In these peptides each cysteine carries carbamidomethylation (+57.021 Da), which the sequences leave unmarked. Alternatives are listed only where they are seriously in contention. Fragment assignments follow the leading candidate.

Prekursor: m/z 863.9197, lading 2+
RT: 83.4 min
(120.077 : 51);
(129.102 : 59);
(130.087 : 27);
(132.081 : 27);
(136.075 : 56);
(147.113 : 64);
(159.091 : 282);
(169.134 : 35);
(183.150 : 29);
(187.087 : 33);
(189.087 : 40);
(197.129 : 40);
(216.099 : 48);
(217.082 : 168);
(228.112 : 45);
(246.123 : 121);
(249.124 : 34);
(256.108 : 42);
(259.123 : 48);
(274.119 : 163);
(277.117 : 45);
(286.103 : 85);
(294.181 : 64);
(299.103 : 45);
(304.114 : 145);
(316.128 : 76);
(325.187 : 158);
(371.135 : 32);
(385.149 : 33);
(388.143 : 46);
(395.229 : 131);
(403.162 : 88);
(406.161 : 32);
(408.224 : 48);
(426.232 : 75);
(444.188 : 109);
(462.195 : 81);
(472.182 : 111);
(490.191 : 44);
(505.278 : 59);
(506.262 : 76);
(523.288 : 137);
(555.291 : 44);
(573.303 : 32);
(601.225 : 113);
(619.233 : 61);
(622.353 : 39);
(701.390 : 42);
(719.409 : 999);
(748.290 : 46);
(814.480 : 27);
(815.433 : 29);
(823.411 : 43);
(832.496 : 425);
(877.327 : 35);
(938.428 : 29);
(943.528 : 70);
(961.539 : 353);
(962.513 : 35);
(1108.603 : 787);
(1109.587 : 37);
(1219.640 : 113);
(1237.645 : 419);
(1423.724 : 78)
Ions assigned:
| m/z | ion |
|---|---|
| 147.113 | y1 +K |
| 294.181 | y2 +F |
| 395.229 | y3 +T |
| 523.288 | y4 +Q |
| 622.353 | y5 +V |
| 719.409 | y6 +P |
| 832.496 | y7 +L |
| 961.539 | y8 +E |
| 1108.603 | y9 +F |
| 1237.645 | y10 +E |
| 1423.724 | y11 +W |
| 217.082 | b2 +TD |
| 304.114 | b3 +S |
| 490.191 | b4 +W |
| 619.233 | b5 +E |
| 129.102 | y1-H2O |
| 130.087 | y1-NH3 |
| 505.278 | y4-H2O |
| 506.262 | y4-NH3 |
| 814.480 | y7-H2O |
| 943.528 | y8-H2O |
| 1219.640 | y10-H2O |
| 286.103 | b3-H2O |
| 472.182 | b4-H2O |
| 601.225 | b5-H2O |
| 748.290 | b6-H2O |
| 189.087 | a2 |
| 462.195 | a4 |
| 169.134 | internal PV-CO |
| 197.129 | internal PV |
| 246.123 | internal SW-CO |
| 249.124 | internal TF |
| 256.108 | internal SW-H2O |
| 274.119 | internal SW |
| 277.117 | internal EF |
| 316.128 | internal WE |
| 325.187 | internal PVQ |
| 385.149 | internal SWE-H2O |
| 403.162 | internal SWE |
| 406.161 | internal EFE |
| 426.232 | internal PVQT |
| 573.303 | internal PVQTF |
| 159.091 | immonium W |
ID: TDSWEFELPVQTFK [very strong]
Molecular formula: C81H115N17O25
Matched intensity: 87%
Bond coverage: 12 of 13
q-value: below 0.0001
Species: Sordaria macrospora
Neutral mass: 1725.825 Da

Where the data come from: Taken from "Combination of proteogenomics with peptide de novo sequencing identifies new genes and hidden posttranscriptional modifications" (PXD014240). Material from Sordaria macrospora was analysed. The sample: strain: R19027 (wild type); genotype: wild type; genome: PRJNA391581; material: mycelium; time: 7 days; medium: BMM liquid medium; method: trypsin digestion, pH 8. Proteins were proteolysed with trypsin.